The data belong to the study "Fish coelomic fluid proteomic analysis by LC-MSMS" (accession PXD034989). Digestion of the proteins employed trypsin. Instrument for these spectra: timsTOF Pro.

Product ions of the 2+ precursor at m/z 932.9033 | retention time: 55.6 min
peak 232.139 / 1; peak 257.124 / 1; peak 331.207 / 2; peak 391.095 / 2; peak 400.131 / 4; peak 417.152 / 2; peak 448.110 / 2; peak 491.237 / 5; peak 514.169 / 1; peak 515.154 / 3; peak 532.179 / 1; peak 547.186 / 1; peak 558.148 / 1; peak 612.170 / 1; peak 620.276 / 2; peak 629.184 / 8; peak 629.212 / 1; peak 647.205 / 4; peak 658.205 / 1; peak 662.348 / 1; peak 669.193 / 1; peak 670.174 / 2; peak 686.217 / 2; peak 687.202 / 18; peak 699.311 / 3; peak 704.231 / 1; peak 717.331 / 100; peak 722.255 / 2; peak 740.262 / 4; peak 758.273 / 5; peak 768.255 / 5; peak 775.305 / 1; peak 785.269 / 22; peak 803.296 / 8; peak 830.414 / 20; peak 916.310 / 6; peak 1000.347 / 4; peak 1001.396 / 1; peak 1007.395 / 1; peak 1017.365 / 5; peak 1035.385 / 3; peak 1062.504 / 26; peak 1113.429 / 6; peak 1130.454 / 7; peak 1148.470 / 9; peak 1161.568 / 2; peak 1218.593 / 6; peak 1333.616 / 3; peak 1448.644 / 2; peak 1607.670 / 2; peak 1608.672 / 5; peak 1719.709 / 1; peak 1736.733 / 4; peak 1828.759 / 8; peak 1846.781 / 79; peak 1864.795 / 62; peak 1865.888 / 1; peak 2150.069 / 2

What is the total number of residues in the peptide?
16 residues in total.

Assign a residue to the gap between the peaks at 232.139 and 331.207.
Taking the difference yields 99.068, in agreement with valine (V), residue mass 99.068.

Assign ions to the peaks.
232.139: y2
257.124: b2
331.207: y3
400.131: b3-NH3
417.152: b3
448.110: internal-C[Carbamidomethyl]DDG
491.237: y4
514.169: b4-H2O
515.154: b4-NH3
532.179: b4
620.276: y5
647.205: b5
686.217: b6-H2O
687.202: b6-NH3
704.231: b6
717.331: y6
775.305: a7
803.296: b7
830.414: y7
1017.365: b9-H2O
1035.385: b9
1062.504: y9
1130.454: b10-H2O
1148.470: b10
1161.568: y10
1218.593: y11
1333.616: y12
1448.644: y13
1608.672: y14
1719.709: y15-NH3
1736.733: y15
1864.795: prec

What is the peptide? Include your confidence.
  QQC[Carbamidomethyl]DDGVMTLPEC[Carbamidomethyl]VGR (confident, 99%)

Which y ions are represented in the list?
y2, y3, y4, y5, y6, y7, y9, y10, y11, y12, y13, y14 and y15.

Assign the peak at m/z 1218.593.
The peak at m/z 1218.593 is the ion y11, which here means the last 11 residues (GVMTLPECVGR), charge 1+.

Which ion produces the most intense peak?
The annotation at m/z 717.331 is y6, which stands for the last 6 residues (PECVGR), charge 1+.

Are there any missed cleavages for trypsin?
No.